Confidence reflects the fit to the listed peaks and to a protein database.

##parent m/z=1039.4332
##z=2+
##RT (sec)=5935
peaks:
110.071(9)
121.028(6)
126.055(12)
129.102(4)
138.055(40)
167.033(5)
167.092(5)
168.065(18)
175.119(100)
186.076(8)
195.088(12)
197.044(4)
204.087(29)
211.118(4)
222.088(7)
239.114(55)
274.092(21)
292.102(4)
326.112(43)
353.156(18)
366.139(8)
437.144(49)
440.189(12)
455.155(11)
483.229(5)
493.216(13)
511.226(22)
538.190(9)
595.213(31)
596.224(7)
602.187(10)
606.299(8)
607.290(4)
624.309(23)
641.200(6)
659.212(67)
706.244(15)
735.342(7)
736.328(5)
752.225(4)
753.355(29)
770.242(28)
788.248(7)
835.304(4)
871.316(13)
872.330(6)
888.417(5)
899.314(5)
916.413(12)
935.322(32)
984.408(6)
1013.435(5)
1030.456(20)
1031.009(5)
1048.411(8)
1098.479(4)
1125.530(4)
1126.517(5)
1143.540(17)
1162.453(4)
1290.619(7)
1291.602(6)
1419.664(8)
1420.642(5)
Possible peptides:
* THNSALEYNIFEGM(+15.99)EC(+47.98)R 0.90
Share of listed intensity explained: 73%
Cleavages seen: 15 of 16
Source protein: Dihydropyrimidinase-related protein 2 (Dpysl2, O08553)
Position in protein: 424-440
Measured neutral mass: 2076.852 Da
Order not fixed by the main ion series: T1-H2
Ions assigned: H immonium = 110.071 | y1 = 175.119 | a2 = 211.118 | b2 = 239.114 | y2 = 326.112 | b3 = 353.156 | y3-H2O = 437.144 | b4 = 440.189 | y3 = 455.155 | a5 = 483.229 | b5-H2O = 493.216 | b5 = 511.226 | y4-CH4SO = 538.190 | y5-CH4SO = 595.213 | y4 = 602.187 | b6-H2O = 606.299 | b6-NH3 = 607.290 | b6 = 624.309 | y5-H2O = 641.200 | y5 = 659.212 | b7-H2O = 735.342 | b7-NH3 = 736.328 | b7 = 753.355 | y6-H2O = 770.242 | y6 = 788.248 | a8 = 888.417 | b8 = 916.413 | y7 = 935.322 | y8-CH4SO = 984.408 | b9-NH3 = 1013.435 | b9 = 1030.456 | y8 = 1048.411 | b10-H2O = 1125.530 | b10-NH3 = 1126.517 | b10 = 1143.540 | y9 = 1162.453 | b11 = 1290.619 | b12 = 1419.664

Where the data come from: Sample species: Mus musculus. Conditions of this sample: genotype: wild type; material: forebrain; extract: integral membrane fraction (carbonate-extracted); time: adult. Peptides were produced with trypsin as the protease.